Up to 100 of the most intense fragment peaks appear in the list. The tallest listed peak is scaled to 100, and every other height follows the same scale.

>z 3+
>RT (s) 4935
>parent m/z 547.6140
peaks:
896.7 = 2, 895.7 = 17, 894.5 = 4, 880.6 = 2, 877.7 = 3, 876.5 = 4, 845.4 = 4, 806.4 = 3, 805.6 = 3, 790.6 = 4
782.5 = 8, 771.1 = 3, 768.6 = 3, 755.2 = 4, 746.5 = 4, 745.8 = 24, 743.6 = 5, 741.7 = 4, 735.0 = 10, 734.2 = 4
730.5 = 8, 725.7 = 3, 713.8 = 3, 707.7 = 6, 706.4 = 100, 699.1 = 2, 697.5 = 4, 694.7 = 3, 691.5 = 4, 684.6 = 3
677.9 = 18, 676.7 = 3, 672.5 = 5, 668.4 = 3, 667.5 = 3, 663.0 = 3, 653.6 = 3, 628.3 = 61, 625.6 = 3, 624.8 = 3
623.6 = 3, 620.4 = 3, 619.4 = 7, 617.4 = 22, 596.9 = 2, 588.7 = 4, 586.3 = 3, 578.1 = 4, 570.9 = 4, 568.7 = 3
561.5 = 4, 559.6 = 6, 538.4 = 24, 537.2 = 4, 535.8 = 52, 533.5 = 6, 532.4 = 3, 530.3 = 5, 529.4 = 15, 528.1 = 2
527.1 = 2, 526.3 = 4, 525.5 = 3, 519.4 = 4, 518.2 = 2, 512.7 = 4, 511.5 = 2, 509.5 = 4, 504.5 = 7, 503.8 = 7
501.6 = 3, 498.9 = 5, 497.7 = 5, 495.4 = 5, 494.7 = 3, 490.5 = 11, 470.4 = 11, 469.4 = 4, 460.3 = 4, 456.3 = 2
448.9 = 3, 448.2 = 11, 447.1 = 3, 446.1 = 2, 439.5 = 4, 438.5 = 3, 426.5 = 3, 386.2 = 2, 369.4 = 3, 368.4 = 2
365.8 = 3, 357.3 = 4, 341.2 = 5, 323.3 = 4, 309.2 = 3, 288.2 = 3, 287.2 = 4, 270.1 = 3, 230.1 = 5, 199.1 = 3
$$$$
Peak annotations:
m/z 230.1: b2
m/z 287.2: b3
m/z 357.3: y3
m/z 386.2: b4
m/z 470.4: y4
m/z 617.4: y5
m/z 628.3: y10^2
m/z 677.9: y11^2
m/z 706.4: y12^2
m/z 730.5: y6
m/z 735.0: b13-H2O^2
m/z 845.4: y7
Possible peptides:
1. DNGVDR[Label:13C(6)15N(4)]EDLFITTK[Label:13C(6)15N(2)] (99%)
Calculated mass: 1639.8172 Da | From protein: Aldo/keto reductase family protein (NWMN_0672, A0A0H3K7I4) | Location: 62-75 | Species: Staphylococcus aureus | Order not fixed by the main ion series: D1-N2, D5-E7, T12-K14

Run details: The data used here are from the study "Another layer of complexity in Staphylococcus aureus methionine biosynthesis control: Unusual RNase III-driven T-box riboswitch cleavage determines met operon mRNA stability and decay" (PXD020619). The material is from Staphylococcus aureus subsp. aureus str. Newman. Digest: trypsin. Precursor fragmentation: CID. Fragments were measured at unit resolution, so match them within 0.5 m/z.